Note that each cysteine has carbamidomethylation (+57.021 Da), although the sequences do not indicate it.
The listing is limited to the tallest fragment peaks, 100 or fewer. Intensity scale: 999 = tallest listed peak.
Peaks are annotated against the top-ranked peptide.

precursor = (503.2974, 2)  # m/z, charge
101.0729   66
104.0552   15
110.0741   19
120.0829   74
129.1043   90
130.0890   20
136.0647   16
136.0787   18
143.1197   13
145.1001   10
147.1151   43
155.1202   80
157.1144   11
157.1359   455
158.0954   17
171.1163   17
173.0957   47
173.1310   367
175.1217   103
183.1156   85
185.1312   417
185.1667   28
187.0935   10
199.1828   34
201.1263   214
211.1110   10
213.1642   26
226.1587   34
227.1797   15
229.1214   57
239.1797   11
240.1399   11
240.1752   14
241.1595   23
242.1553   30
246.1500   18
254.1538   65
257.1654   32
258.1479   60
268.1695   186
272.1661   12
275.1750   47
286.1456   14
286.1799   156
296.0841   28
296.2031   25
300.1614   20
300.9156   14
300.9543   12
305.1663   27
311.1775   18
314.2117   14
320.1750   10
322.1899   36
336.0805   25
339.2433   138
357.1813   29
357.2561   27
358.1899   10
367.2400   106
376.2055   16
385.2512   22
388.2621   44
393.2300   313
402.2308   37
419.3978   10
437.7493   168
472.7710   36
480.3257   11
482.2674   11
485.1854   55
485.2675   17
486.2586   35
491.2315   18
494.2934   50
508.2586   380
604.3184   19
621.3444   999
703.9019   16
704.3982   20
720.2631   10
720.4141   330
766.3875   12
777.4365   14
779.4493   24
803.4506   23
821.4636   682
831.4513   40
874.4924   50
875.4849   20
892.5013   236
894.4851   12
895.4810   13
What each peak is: y5 621.3444 | y7 821.4636 | a2 157.1359 | b2 185.1312 | y4 508.2586 | internal-TV-CO 173.1310 | y6 720.4141 | y3 393.2300 | y8 892.5013 | internal-TV 201.1263 | b3-H2O 268.1695 | y8-H2O++ 437.7493 | b3 286.1799 | b4-H2O 367.2400 | y1 175.1217 | internal-TV-H2O 183.1156 | F immonium 120.0829 | internal-ATV-H2O 254.1538 | internal-LD 229.1214 | p-H2O++ 494.2934 | y8-H2O 874.4924 | internal-AT 173.0957 | y7-H2O++ 402.2308 | y2 322.1899 | internal-VL-CO 185.1667 | a4 357.2561 | y2-NH3 305.1663 | internal-VL 213.1642 | internal-TVL-H2O 296.2031 | y7-H2O 803.4506 | b4 385.2512 | internal-LDA 300.1614 | y5-NH3 604.3184 | y4-NH3 491.2315 | y5++ 311.1775 | y1-NH3 158.0954 | y3-NH3 376.2055 | internal-TVL 314.2117 | internal-ATV 272.1661 | b5-H2O 480.3257 | internal-AT-CO 145.1001
Ranking:
1. LATVLDAFR (prob. 0.99)
PTMs: none
Elemental formula: C46H76N12O13
Calculated monoisotopic mass: 1004.5655 Da
Precursor error: +14.7 ppm
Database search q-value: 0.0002
From protein: Sialate O-acetylesterase (CNY62_00495, A0A1D2LYL3)
Protein's organism: Brochothrix thermosphacta
Neutral mass: 1004.580 Da
Order not shown by the fragments: none

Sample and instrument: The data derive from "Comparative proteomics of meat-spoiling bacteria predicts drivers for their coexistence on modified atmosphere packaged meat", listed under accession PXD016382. The sample: material: bacterial cells; medium: meat simulation medium; time: exponential growth phase. Digestion enzyme: trypsin. Recorded with HCD fragmentation (instrument: Q Exactive HF-X).